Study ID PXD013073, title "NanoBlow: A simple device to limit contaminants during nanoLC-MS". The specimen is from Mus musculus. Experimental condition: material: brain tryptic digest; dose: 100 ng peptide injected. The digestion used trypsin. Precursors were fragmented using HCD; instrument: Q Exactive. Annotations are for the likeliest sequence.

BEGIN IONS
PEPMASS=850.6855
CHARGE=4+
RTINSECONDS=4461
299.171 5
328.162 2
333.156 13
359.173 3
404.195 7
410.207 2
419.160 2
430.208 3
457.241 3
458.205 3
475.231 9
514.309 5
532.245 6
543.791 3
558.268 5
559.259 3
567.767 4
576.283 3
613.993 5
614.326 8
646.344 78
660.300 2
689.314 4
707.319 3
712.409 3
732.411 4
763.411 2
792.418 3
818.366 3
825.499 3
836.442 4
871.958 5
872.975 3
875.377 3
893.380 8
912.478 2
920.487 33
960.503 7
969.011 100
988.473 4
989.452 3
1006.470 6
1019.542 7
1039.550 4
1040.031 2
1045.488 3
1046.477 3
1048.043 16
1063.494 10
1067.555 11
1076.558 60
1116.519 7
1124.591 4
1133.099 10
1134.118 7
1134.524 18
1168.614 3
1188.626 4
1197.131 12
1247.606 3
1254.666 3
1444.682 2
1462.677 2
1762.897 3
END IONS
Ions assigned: y18 2+ 969.011; y18 3+ 646.344; y21 2+ 1076.558; y17 2+ 920.487; b12 1134.524; y20 2+ 1048.043; b3 333.156; y24 2+ 1197.131; y21-H2O 2+ 1067.555; y22 2+ 1133.099; b11 1063.494; b5 475.231; b9 893.380; y17 3+ 13C 614.326; b12-H2O 1116.519; y18-NH3 2+ 960.503; b4 404.195; y19 2+ 1019.542; b10 1006.470; y17 3+ 613.993; y4 514.309; y16 2+ 871.958; internal GIGA 299.171; b6-H2O 558.268; y24-NH3 2+ 1188.626; b10-H2O 988.473; y15 2+ 836.442; b7-H2O 689.314; y20-NH3 2+ 1039.550; y6 732.411; y22-NH3 2+ 1124.591; b13 1247.606; b6 576.283; b9-H2O 875.377; b7 707.319; b6-NH3 559.259; b10-NH3 989.452; internal PAFN 430.208; y23 2+ 1168.614; b5-NH3 458.205; b11-H2O 1045.488; y12 1254.666; y10 2+ 543.791; b11-NH3 1046.477; internal TMEG 419.160; internal GQAA 328.162; b16-H2O 1444.682
Call: FGQAATMEGIGAIGGTPPAFNRPAPGAEFAPNKR at M+1, probability 90%
Monoisotopic mass: 3397.6990 Da; Intensity explained: 91%; Bonds covered: 20 of 33